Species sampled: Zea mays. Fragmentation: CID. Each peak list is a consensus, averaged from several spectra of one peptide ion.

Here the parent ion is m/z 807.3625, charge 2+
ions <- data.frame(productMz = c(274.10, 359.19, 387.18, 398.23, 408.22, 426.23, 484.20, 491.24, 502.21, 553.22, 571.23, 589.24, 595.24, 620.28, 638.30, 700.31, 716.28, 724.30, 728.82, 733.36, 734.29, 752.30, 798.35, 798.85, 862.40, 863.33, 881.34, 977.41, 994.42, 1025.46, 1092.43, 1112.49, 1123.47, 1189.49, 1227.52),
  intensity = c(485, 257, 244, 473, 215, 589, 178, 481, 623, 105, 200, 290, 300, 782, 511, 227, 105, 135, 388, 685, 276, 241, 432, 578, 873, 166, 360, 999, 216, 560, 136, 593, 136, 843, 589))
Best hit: TGDLDSYEIEGGETK - high
Elemental formula: C67H104N16O30
Monoisotopic mass: 1612.7104 Da
Stretches of unproven order: T1-D3, G11-K15
Fragment ions: 491.24 y5; 620.28 y6; 733.36 y7; 862.40 y8; 1025.46 y9; 1112.49 y10; 1227.52 y11; 274.10 b3; 387.18 b4; 502.21 b5; 589.24 b6; 752.30 b7; 881.34 b8; 994.42 b9; 1123.47 b10; 359.19 y3-H2O; 484.20 b5-H2O; 571.23 b6-H2O; 734.29 b7-H2O; 863.33 b8-H2O; 724.30 a7; 798.35 precursor-H2O++; 798.85 precursor-H2O++ isotope